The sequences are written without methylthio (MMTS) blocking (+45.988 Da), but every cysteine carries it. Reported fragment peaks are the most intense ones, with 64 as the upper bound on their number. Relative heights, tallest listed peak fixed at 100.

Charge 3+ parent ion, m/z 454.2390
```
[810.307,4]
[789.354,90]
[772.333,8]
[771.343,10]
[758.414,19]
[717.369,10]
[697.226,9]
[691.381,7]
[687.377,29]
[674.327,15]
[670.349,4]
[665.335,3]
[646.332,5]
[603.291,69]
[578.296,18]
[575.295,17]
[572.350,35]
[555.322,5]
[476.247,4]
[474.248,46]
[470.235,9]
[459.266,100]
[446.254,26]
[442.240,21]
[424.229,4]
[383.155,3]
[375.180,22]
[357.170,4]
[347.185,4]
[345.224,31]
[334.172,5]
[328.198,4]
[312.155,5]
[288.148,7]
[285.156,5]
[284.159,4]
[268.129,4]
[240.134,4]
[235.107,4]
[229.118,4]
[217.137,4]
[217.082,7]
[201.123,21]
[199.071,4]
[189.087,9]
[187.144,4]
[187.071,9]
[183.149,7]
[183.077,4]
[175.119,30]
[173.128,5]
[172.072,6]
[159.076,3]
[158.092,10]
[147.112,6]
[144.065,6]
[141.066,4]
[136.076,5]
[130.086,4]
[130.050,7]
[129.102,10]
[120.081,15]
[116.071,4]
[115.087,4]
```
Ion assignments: 459.266 = y4; 789.354 = b7; 603.291 = b5; 474.248 = b4; 572.350 = y5; 345.224 = y3; 175.119 = y1; 687.377 = y6; 446.254 = a4; 375.180 = b3; 442.240 = y4-NH3; 201.123 = int VE-CO; 758.414 = y7; 575.295 = a5; 674.327 = b6; 771.343 = b7-H2O; 158.092 = y1-NH3; 187.071 = int AD; 772.333 = b7-NH3; 288.148 = b2; 172.072 = int NG; 285.156 = int ING; 646.332 = a6; 555.322 = y5-NH3; 670.349 = y6-NH3; 328.198 = y3-NH3; 229.118 = int VE; 357.170 = b3-H2O; 347.185 = a3; 159.076 = int AD-CO
Potential peptides:
#1 RMSVEADINGLR | almost certain
Precursor error: +1.7 ppm
Matched intensity: 76%
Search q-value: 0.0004
Observed mass: 1359.695 Da
Specificity: one end was not made by the enzyme

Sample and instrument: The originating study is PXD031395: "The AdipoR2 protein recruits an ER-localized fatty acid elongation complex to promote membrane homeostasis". Species listed for the study: Caenorhabditis elegans and Homo sapiens. Recorded for this sample: strain: HEK293; material: cells; extract: anti-HA immunoprecipitate; method: Q Exactive HF, HCD. Protease for the digest: trypsin. Fragmentation: HCD.